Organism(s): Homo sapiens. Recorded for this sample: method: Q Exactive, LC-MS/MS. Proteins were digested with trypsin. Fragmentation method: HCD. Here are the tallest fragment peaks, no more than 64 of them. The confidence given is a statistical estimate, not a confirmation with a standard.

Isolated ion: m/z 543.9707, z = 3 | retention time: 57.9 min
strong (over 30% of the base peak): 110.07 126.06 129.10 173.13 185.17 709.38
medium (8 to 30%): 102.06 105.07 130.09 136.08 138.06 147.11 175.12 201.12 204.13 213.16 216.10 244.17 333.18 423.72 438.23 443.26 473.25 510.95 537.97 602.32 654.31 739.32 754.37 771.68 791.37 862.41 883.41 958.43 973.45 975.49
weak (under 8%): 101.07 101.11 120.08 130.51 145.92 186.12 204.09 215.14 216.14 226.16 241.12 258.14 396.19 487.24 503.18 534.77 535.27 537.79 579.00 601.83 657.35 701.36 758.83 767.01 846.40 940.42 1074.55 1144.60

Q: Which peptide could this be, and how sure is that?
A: VLSQKVIAHSEYQK [firm, 99%]

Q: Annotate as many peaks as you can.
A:
a_2 185.17
y_1-H2O 129.10
y_12^2 709.38
Imm-H 110.07
y_1 147.11
b_2 213.16
y_5 654.31
Imm-Y 136.08
y_1-NH3 130.09
y_7 862.41
Imm-E 102.06
y_8 975.49
y_3 438.23
precursor-H2O^3 537.97
y_12^3 473.25
y_13^3 510.95
y_6 791.37
y_6^2 396.19
y_9 1074.55
y_9^2 537.79
y_10^2 601.83
y_11-NH3^2 657.35
Imm-K 101.11
y_2-NH3 258.14
Imm-Q 101.07